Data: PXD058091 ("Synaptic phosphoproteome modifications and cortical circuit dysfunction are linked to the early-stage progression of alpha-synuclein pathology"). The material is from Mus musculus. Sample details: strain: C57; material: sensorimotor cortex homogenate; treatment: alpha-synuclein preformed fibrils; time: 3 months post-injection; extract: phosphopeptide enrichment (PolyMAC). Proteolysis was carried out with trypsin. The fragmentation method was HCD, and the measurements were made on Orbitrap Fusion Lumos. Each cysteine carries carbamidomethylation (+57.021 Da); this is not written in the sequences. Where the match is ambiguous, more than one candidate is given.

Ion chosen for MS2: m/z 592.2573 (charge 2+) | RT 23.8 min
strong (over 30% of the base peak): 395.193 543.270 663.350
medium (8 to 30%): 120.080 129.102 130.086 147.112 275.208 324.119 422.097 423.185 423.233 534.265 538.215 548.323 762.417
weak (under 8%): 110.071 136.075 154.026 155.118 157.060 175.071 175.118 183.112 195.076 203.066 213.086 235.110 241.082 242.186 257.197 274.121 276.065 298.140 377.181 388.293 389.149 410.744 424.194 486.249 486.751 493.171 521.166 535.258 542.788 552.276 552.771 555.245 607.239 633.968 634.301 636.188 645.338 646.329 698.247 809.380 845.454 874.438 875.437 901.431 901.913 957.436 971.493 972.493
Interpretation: (-17.03)-QET(+79.97)VDCLKK (confidence 0.99)
Modifications: cyclisation to pyroglutamate on the N-terminus and phosphorylation on T3
Formula: C46H79N12O20PS
Calculated mass: 1182.4992 Da
Explained intensity: 67%
Bond coverage: 7 of 8
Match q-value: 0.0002
Observed mass: 1182.500 Da
Peak annotations:
ion	m/z
y1-H2O+	129.102
y1-NH3+	130.086
y1+	147.112
a2+	213.086
b2+	241.082
internal-LK	242.186
y2-H2O+	257.197
internal-CL	274.121
y2+	275.208
internal-DC	276.065
b3-H3PO4+	324.119
y3+	388.293
internal-DCL	389.149
b3+	422.097
b4-H3PO4+	423.185
y7-H3PO4++	423.233
a4+	493.171
b4+	521.166
b5-H3PO4+	538.215
prec-H3PO4++	543.270
y4+	548.323
b5+	636.188
y5-H2O+	645.338
y5-NH3+	646.329
y5+	663.350
b6-H3PO4+	698.247
y6+	762.417
y7-H3PO4+	845.454